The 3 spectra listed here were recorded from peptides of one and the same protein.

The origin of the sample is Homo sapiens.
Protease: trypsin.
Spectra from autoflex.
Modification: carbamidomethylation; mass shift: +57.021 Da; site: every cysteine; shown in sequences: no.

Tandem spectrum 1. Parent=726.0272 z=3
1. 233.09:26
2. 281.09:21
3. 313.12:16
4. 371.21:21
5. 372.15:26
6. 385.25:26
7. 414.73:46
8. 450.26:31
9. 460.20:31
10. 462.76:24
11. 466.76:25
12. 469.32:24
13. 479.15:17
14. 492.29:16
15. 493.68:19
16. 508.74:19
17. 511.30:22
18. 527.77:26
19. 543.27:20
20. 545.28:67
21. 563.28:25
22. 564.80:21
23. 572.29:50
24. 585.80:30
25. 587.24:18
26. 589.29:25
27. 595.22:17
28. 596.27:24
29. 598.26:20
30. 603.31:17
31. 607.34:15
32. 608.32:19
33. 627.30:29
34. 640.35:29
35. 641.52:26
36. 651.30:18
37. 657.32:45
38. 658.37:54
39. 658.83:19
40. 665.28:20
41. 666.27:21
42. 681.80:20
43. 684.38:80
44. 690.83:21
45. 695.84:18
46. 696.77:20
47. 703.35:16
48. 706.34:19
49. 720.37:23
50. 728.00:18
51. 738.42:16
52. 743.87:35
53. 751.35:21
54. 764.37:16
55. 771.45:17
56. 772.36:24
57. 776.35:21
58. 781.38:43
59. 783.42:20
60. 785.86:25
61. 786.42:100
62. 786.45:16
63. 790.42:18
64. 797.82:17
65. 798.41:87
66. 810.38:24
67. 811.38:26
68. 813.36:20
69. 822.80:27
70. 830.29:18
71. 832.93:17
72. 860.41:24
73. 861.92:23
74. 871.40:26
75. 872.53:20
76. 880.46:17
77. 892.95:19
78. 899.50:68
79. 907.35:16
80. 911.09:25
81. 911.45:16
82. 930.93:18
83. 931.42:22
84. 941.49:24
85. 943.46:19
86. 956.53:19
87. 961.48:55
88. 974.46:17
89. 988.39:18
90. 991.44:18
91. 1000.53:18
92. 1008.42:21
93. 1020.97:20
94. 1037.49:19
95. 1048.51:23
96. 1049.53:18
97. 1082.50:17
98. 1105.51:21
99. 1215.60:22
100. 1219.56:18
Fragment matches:
| m/z | ion |
|---|---|
| 786.42 | b6 |
| 798.41 | y6 |
| 684.38 | y5 |
| 899.50 | b7 |
| 545.28 | b4 |
| 961.48 | y7 |
| 658.37 | b5 |
| 781.38 | y6-NH3 |
| 450.26 | b7^2 |
| 640.35 | b5-H2O |
| 527.77 | b9-NH3^2 |
| 941.49 | y16^2 |
| 720.37 | prec-NH3^3 |
| 1048.51 | y8 |
| 1215.60 | b11 |
| 564.80 | b10^2 |
| 751.35 | y13-NH3^2 |
| 608.32 | b11^2 |
| 956.53 | b8 |
| 695.84 | y12^2 |
ID: FFHLIQLGDGSYNLNFYK [firm, 99%]

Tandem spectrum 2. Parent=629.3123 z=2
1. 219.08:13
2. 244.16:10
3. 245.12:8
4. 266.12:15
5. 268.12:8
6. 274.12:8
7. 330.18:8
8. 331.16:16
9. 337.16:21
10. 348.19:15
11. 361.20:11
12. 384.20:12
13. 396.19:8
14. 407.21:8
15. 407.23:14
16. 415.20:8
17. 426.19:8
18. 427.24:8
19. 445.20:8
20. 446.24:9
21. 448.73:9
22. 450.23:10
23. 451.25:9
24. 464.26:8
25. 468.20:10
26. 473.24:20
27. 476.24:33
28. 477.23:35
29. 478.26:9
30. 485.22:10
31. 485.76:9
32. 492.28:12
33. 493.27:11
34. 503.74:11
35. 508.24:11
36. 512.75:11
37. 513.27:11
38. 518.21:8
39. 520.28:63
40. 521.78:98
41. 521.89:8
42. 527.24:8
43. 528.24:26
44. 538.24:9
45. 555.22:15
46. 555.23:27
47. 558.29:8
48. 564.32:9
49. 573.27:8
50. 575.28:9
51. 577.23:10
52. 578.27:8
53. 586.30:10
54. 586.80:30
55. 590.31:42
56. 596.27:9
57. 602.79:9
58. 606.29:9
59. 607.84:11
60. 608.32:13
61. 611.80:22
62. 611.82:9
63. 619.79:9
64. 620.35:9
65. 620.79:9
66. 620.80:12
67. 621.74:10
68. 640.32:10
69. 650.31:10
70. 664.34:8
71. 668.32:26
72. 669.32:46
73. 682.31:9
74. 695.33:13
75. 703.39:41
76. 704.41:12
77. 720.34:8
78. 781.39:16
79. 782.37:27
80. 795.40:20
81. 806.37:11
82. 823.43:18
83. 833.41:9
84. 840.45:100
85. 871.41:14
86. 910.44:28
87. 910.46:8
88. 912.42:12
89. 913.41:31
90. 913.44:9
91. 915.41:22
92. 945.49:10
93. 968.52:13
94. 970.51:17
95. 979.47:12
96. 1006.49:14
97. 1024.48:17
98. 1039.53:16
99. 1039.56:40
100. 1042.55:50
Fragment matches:
| m/z | ion |
|---|---|
| 840.45 | y7 |
| 520.28 | y9^2 |
| 590.31 | y5 |
| 703.39 | y6 |
| 1039.56 | y9 |
| 477.23 | y4 |
| 476.24 | y8-NH3^2 |
| 910.44 | b8 |
| 555.23 | b5 |
| 668.32 | b6 |
| 337.16 | internal AQH |
| 823.43 | y7-NH3 |
| 1024.48 | b9 |
| 781.39 | b7 |
| 331.16 | y3-NH3 |
| 348.19 | y3 |
| 1006.49 | b9-H2O |
| 968.52 | y8 |
| 219.08 | b2 |
| 620.80 | prec-NH3^2 |
| 493.27 | internal HLIE |
| 503.74 | b9-H2O^2 |
| 512.75 | b9^2 |
| 640.32 | a6 |
| 650.31 | b6-H2O |
| 468.20 | internal MAQH |
| 527.24 | a5 |
| 330.18 | y3-H2O |
ID: SMAQHLIENSK [firm, 99%]

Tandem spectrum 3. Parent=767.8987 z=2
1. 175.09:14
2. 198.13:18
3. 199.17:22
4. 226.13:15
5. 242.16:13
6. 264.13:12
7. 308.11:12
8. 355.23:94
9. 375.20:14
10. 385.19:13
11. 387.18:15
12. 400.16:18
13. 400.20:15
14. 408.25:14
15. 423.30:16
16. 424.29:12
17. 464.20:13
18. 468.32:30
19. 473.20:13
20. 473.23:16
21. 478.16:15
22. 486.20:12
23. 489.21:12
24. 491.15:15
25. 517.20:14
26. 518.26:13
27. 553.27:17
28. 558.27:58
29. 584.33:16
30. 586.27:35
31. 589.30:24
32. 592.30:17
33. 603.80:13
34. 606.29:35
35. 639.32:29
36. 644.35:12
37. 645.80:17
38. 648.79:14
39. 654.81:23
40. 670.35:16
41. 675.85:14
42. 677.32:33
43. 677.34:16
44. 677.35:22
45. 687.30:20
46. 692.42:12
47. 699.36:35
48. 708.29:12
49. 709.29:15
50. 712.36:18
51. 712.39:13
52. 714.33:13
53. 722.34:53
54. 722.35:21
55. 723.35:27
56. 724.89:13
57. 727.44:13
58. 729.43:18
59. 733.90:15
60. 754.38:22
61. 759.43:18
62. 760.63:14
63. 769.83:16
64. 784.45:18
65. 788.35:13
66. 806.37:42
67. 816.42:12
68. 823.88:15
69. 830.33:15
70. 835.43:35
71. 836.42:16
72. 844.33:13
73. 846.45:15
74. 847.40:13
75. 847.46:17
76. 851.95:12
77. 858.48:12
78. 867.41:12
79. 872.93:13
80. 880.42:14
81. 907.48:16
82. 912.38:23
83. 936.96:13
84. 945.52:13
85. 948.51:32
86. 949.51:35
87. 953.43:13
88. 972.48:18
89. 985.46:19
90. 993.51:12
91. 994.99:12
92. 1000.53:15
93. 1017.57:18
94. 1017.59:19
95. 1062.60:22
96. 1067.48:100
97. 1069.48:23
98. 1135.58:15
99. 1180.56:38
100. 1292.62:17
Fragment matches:
| m/z | ion |
|---|---|
| 1067.48 | y9 |
| 355.23 | b3 |
| 806.37 | y7 |
| 1180.56 | y10 |
| 606.29 | y5 |
| 677.32 | y6 |
| 468.32 | b4 |
| 654.81 | y11^2 |
| 729.43 | b6 |
| 645.80 | y11-H2O^2 |
| 387.18 | y3-NH3 |
| 1000.53 | b9 |
| 375.20 | internal LNF |
| 953.43 | y8 |
| 712.39 | b6-NH3 |
| 788.35 | y7-H2O |
| 858.48 | b7 |
ID: ILQLNFEAAMQEK [firm, 99%]

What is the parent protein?
Dedicator of cytokinesis protein 9 (DOCK9, Q9BZ29).